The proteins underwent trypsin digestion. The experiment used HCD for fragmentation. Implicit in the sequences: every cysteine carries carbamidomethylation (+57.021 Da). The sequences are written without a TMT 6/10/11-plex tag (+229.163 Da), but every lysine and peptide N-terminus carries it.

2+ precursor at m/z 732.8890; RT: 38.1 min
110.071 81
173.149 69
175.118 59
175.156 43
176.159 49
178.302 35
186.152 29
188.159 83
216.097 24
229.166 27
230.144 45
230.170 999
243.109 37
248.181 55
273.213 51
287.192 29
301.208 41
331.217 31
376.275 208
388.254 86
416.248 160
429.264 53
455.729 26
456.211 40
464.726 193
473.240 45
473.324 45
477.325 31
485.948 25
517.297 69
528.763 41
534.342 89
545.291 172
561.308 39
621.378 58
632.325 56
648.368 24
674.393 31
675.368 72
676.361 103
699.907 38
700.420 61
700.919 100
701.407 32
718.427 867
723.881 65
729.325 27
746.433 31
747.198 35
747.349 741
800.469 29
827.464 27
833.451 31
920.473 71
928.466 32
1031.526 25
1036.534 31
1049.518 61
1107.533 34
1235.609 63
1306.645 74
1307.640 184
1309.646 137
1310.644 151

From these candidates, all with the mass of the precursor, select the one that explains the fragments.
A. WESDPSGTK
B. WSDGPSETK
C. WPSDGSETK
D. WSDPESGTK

WESDPSGTK, candidate A. The b and y ion matches total 12 for A, 4 for B, 4 for C and 6 for D.

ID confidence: 99%
Explained peaks: y1 at 376.28 | y2 at 477.33 | y3 at 534.34 | y4 at 621.38 | y5 at 718.43 | y6 at 833.45 | y7 at 920.47 | y8 at 1049.52 | b1 at 416.25 | b2 at 545.29 | b3 at 632.33 | b4 at 747.35 | y5-H2O at 700.42 | y5-NH3 at 701.41 | y8-H2O at 1031.53 | a1 at 388.25 | a2 at 517.30 | precursor-H2O^2 at 723.88 | cleaved tag at 230.17